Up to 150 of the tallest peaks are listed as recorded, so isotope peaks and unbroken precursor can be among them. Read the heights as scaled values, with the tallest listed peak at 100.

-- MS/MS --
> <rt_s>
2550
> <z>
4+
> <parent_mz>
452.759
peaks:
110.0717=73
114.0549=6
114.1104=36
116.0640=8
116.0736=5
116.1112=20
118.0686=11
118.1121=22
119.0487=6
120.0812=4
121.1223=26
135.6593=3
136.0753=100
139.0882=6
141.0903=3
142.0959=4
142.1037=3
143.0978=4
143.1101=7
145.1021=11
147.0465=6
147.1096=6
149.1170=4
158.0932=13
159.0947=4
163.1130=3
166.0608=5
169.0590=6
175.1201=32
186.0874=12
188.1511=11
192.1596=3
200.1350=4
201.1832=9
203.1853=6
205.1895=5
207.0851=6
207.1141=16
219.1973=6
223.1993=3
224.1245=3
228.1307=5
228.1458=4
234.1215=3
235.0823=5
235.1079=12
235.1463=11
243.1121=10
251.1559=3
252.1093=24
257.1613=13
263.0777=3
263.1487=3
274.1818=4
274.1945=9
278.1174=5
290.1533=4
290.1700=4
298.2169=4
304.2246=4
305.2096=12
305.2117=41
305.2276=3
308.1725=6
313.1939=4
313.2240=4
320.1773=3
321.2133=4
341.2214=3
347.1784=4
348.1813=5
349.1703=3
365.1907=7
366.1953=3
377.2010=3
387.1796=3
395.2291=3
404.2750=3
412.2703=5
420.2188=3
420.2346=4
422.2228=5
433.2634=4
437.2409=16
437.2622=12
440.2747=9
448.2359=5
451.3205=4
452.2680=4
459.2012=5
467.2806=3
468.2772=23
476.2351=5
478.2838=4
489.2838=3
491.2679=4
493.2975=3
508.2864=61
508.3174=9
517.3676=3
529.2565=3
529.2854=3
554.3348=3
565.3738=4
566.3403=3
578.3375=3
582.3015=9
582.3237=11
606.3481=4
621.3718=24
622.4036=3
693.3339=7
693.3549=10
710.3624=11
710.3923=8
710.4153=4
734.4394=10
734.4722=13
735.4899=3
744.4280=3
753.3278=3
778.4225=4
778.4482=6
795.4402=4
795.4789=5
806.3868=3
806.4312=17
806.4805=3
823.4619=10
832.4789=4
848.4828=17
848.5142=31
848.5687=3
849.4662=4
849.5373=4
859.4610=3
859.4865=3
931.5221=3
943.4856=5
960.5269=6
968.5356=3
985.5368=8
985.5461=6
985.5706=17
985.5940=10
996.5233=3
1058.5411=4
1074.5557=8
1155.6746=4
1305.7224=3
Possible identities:
1. (+304.21)-YNAGIHNLLAYVR: 0.99
Formula: C76[13C]7H130N23[15N]O21; Calculated mass: 1807.0048 Da; Cleavages seen: 10 of 12; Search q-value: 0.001; Precursor neutral mass: 1807.007 Da
Annotation:
m/z 136.0753: imm. Y
m/z 110.0717: imm. H
m/z 508.2864: y4
m/z 305.2117: cleaved tag
m/z 114.1104: tag reporter
m/z 175.1201: y1
m/z 848.5142: y7
m/z 121.1223: tag reporter
m/z 252.1093: int HN
m/z 621.3718: y5
m/z 468.2772: b1
m/z 118.1121: tag reporter
m/z 116.1112: tag reporter
m/z 806.4312: b5-NH3
m/z 207.1141: int AY-CO
m/z 257.1613: y2-NH3
m/z 158.0932: y1-NH3
m/z 734.4722: y6
m/z 186.0874: int NA
m/z 235.1079: int AY
m/z 582.3237: b2
m/z 693.3549: b4-NH3
m/z 823.4619: b5
m/z 440.2747: a1
m/z 710.3923: b4
m/z 1074.5557: b7
m/z 985.5461: y8
m/z 308.1725: int GIH
m/z 960.5269: b6
m/z 943.4856: b6-NH3
m/z 1155.6746: y10
m/z 491.2679: y4-NH3
m/z 159.0947: y1-NH3 M+1
m/z 341.2214: int NLL
m/z 420.2188: y3-NH3
m/z 554.3348: a2
m/z 578.3375: y10++
m/z 968.5356: y8-NH3

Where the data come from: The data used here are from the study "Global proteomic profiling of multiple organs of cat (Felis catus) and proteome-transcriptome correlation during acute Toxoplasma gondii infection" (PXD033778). This sample is of Felis catus origin. Recorded for this sample: time: 7 days post-infection. The peptides come from proteins digested with trypsin. These spectra were measured on TripleTOF 5600.